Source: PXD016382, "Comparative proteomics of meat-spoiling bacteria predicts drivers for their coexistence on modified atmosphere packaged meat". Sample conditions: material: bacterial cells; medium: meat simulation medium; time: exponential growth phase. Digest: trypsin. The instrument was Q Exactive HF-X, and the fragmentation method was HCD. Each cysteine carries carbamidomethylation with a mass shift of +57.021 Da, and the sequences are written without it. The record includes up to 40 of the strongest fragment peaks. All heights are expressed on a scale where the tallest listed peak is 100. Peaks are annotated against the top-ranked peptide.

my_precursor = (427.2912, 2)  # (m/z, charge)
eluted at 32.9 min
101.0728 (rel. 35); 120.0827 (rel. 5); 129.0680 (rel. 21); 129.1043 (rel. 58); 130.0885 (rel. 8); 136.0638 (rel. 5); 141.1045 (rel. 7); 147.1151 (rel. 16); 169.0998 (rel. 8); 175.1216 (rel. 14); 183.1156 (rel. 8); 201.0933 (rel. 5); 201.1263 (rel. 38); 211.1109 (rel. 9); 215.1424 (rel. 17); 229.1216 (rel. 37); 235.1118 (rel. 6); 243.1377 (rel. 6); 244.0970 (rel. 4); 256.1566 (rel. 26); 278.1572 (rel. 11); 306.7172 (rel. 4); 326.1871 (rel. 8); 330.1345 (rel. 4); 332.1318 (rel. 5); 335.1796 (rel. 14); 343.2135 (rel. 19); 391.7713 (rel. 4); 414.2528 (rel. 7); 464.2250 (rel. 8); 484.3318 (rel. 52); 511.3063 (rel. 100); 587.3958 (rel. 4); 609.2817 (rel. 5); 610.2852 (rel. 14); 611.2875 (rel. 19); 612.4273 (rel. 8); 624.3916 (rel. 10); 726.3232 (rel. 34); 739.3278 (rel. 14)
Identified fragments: y(1) at 175.1216; y(4) at 484.3318; y(5) at 612.4273; y(5)²⁺ at 306.7172; y(7)²⁺ at 391.7713; b(2) at 129.0680; a(2) at 101.0728
Assignment: AGLKPVIR
Confidence: 99%
Mods: none
Chemical formula: C39H72N12O9
Monoisotopic mass: 852.5545 Da
Mass error: +15.6 ppm
Protein: Glutamate--tRNA ligase (gltX, A0AAW8RAL4)
Position in protein: 149-156
Protein's organism: Carnobacterium divergens
Order taken from the database: P5-I7